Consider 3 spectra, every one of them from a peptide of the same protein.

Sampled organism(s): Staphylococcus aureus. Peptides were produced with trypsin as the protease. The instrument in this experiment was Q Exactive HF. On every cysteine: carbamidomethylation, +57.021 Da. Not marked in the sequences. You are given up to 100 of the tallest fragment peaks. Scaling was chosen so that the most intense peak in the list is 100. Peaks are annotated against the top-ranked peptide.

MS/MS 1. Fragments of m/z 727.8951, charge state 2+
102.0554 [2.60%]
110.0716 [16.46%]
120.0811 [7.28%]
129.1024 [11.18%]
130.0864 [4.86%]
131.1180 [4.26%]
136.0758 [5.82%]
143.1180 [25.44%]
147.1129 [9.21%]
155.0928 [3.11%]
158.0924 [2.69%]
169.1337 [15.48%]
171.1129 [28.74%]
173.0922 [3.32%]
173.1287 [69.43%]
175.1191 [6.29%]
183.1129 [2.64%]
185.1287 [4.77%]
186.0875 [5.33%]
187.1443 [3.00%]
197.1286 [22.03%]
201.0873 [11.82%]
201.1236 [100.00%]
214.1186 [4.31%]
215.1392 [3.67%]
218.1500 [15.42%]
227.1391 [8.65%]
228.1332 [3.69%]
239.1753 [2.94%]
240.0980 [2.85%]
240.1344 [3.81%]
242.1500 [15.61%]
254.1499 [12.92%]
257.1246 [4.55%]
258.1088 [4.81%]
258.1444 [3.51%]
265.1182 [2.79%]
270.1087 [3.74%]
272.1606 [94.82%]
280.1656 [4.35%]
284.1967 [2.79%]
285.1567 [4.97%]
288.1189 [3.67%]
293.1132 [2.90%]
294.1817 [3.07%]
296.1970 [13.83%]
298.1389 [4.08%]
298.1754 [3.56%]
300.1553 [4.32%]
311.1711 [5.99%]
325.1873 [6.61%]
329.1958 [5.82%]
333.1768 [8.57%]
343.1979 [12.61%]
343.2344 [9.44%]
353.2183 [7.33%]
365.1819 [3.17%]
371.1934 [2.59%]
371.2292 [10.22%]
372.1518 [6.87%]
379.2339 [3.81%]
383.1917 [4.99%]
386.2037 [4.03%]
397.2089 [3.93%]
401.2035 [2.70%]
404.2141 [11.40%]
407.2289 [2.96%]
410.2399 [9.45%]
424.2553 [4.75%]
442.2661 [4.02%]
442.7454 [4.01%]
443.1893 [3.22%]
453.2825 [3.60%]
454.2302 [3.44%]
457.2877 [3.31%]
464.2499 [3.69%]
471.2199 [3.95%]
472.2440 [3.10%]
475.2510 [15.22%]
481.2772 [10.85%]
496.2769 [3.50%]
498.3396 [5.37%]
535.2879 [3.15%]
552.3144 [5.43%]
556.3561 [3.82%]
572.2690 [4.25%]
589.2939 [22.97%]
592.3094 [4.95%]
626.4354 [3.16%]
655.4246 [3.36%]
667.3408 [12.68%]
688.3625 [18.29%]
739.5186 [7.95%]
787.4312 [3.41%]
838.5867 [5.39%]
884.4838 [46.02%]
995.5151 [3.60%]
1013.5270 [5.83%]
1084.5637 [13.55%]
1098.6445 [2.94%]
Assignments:
y1 +K 147.1129
y2 +A 218.1500
y3 +D 333.1768
y4 +A 404.2141
y5 +A 475.2510
y6 +N 589.2939
y7 +V 688.3625
y8 +V 787.4312
y9 +P 884.4838
y9^2 442.7454
y10 +E 1013.5270
y11 +A 1084.5637
b2 +SL 201.1236
b3 +A 272.1606
b4 +V 371.2292
b5 +A 442.2661
y1-H2O 129.1024
y1-NH3 130.0864
y4-H2O 386.2037
y6-NH3 572.2690
y10-H2O 995.5151
b2-H2O 183.1129
b3-H2O 254.1499
b4-H2O 353.2183
b5-H2O 424.2553
a2 173.1287
a4 343.2344
internal-AV-CO 143.1180
internal-NA-CO 158.0924
internal-PV-CO 169.1337
internal-AV 171.1129
internal-AE-CO 173.0922
internal-LA 185.1287
internal-NA 186.0875
internal-PV 197.1286
internal-AE 201.0873
internal-VN 214.1186
internal-AVA 242.1500
internal-NAA 257.1246
internal-AAD 258.1088
internal-LAV 284.1967
internal-VNA 285.1567
internal-PVV 296.1970
internal-AEP 298.1389
internal-VAE 300.1553
internal-AVAE 371.1934
internal-NAAD 372.1518
internal-VAEP 397.2089
internal-PVVN 410.2399
internal-PVVNA 481.2772
internal-PVVNAA 552.3144
imm(E) 102.0554
Best match: SLAVAEPVVNAADAK
Confidence in the match: high
Competing matches: -

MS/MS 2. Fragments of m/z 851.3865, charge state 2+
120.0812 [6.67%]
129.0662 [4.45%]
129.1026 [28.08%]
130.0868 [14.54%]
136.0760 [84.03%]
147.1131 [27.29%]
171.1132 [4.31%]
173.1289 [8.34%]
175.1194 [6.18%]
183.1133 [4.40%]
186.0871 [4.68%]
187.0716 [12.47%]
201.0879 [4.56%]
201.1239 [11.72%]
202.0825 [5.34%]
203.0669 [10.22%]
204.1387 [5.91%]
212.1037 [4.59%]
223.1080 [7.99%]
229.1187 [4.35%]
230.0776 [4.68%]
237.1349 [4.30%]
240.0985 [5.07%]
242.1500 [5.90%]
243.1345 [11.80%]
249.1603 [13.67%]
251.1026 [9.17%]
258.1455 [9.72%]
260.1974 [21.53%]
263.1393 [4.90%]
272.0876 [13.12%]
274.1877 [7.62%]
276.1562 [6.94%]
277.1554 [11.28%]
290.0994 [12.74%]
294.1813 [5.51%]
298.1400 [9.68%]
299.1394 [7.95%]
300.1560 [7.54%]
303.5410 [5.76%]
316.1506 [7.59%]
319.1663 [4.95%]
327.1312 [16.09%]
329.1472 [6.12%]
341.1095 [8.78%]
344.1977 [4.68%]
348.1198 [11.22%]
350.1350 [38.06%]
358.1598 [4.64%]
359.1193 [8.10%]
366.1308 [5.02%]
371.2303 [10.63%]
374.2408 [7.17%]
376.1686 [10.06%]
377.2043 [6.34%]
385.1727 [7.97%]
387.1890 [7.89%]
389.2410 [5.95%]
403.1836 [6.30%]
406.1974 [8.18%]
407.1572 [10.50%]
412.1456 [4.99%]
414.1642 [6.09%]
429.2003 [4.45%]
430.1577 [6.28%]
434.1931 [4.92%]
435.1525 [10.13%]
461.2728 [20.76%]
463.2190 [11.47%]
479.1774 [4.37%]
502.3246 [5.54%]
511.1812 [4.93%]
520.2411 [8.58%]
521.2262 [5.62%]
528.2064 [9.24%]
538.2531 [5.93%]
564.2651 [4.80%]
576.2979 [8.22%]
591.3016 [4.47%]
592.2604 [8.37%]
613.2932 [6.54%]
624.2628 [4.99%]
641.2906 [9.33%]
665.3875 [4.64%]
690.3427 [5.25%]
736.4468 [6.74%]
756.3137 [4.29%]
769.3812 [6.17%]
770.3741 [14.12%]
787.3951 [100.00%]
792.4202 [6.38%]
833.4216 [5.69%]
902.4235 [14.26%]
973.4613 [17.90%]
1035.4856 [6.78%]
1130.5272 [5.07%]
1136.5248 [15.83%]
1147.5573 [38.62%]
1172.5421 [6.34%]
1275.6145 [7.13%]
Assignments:
y1 +K 147.1131
y2 +L 260.1974
y3 +N 374.2408
y4 +S 461.2728
y5 +D 576.2979
y6 +N 690.3427
y7 +P 787.3951
y8 +D 902.4235
y9 +A 973.4613
y10 +Y 1136.5248
b2 +LS 201.1239
b3 +D 316.1506
b4 +S 403.1836
y1-H2O 129.1026
y1-NH3 130.0868
y7-H2O 769.3812
y7-NH3 770.3741
y11-H2O^2 641.2906
b2-H2O 183.1133
b3-H2O 298.1400
b4-H2O 385.1727
a2 173.1289
internal-SDS-H2O 272.0876
internal-SDS 290.0994
internal-DPN 327.1312
internal-DSY-H2O 348.1198
internal-YAD 350.1350
internal-DSY 366.1308
internal-SYY 414.1642
internal-PNDSN 528.2064
imm(Y) 136.0760
Best match: LSDSYYADPNDSNLK
Confidence in the match: high
Competing matches: -

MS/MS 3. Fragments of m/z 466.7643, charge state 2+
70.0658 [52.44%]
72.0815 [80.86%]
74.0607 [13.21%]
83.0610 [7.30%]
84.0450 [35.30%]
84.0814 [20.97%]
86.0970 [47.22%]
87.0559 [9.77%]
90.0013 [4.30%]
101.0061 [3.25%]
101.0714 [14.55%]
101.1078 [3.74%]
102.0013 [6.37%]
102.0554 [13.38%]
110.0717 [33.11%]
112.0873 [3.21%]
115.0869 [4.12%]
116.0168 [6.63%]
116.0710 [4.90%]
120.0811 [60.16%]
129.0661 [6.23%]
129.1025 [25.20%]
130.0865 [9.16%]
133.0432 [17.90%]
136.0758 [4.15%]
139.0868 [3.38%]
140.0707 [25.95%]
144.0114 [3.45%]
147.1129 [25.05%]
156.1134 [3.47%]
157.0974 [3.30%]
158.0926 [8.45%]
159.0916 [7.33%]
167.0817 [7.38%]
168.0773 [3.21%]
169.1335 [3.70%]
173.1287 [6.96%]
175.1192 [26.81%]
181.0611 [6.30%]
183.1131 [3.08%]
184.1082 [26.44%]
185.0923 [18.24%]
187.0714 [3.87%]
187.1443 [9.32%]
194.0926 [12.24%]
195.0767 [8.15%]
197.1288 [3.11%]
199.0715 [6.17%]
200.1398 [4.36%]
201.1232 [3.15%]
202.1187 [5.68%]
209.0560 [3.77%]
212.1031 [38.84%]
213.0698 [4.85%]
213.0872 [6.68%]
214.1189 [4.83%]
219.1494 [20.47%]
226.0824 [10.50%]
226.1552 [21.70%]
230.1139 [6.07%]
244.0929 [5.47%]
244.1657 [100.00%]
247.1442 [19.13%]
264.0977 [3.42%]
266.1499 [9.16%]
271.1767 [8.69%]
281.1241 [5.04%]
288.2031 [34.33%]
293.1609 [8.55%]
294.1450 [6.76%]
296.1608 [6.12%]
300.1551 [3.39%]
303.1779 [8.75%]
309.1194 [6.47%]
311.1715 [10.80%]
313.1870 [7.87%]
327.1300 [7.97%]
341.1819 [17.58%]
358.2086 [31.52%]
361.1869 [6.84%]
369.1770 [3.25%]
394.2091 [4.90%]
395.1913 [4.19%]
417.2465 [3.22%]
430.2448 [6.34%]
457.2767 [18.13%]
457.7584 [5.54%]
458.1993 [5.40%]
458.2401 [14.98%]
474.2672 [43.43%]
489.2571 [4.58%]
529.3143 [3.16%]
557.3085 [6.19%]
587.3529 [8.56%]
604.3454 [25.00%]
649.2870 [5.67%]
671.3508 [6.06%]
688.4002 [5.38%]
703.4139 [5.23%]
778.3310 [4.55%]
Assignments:
y1 +K 147.1129
y2 +P 244.1657
y3 +N 358.2086
y4 +V 457.2767
y5 +F 604.3454
y6 +V 703.4139
b2 +QT 230.1139
y1-H2O 129.1025
y1-NH3 130.0865
y2-H2O 226.1552
y3-NH3 341.1819
b2-H2O 212.1031
b2-NH3 213.0872
b3-H2O 311.1715
b4-H2O 458.2401
b5-H2O 557.3085
b6-H2O 671.3508
a1 101.0714
a2 202.1187
parent-H2O^2 457.7584
internal-TV-CO 173.1287
internal-TV-H2O 183.1131
internal-TV 201.1232
internal-VN 214.1189
internal-VF-CO 219.1494
internal-VF 247.1442
internal-FVN 361.1869
imm(P) 70.0658
imm(V) 72.0815
imm(T) 74.0607
imm(Q-NH3) 84.0450
imm(K-NH3) 84.0814
imm(N) 87.0559
imm(K) 101.1078
imm(F) 120.0811
Best match: QTVFVNPK
Confidence in the match: high
Competing matches: -
Another precursor seems to contribute: CPNIHECWGAR, 3+, precursor 467.20. Ions: y1 175.1192, y3 303.1779, y4 489.2571, y5 649.2870, y6 778.3310

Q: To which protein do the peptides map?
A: Clumping factor B (clfB, Q99R07).

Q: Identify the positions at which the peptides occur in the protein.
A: SLAVAEPVVNAADAK (197-211), QTVFVNPK (392-399), LSDSYYADPNDSNLK (442-456).

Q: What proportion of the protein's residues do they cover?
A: They cover 4% of the protein, 38 of its 877 residues.